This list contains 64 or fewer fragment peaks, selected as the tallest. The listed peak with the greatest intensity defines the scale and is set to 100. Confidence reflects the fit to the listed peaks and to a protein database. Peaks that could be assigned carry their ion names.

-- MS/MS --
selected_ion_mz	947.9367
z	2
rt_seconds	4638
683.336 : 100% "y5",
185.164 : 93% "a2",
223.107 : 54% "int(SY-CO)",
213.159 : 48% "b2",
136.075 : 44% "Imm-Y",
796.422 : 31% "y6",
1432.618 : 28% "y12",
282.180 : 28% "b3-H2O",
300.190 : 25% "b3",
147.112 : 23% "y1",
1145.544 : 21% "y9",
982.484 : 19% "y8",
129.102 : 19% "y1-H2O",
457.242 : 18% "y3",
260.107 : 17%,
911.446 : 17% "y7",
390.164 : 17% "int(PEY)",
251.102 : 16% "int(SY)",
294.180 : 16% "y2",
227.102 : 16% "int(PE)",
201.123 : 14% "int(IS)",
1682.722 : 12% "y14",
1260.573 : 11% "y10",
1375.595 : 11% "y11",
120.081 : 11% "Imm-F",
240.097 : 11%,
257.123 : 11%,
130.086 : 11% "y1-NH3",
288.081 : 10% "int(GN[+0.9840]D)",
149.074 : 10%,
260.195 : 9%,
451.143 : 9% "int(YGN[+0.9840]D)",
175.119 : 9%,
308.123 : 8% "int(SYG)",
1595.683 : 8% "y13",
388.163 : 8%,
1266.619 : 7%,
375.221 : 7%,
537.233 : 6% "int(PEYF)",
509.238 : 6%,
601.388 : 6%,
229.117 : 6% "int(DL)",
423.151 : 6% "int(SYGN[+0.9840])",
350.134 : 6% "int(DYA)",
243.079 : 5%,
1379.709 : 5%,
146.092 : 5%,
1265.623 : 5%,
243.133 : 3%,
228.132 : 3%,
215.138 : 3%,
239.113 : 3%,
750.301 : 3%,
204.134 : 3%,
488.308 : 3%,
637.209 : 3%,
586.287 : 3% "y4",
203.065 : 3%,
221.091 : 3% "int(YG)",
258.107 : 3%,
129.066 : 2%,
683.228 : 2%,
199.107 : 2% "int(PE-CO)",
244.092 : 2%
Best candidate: VISYGN[+0.9840]DYADLPEYFK (very high)
Modified residues: deamidation on N6
Error: -4.4 ppm
Share of listed intensity explained: 83%
Source protein: Protein FAM118B (Fam118b, Q8C569)
Position in protein: 300-315
Species: Mus musculus
Stretches of unproven order: V1-I2

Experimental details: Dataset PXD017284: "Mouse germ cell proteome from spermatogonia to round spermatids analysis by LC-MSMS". Sample species: Mus musculus. Sample details: material: male germ cells; fraction: fraction 1. The peptides result from digestion with trypsin. Precursors were fragmented using HCD; instrument: Q Exactive HF.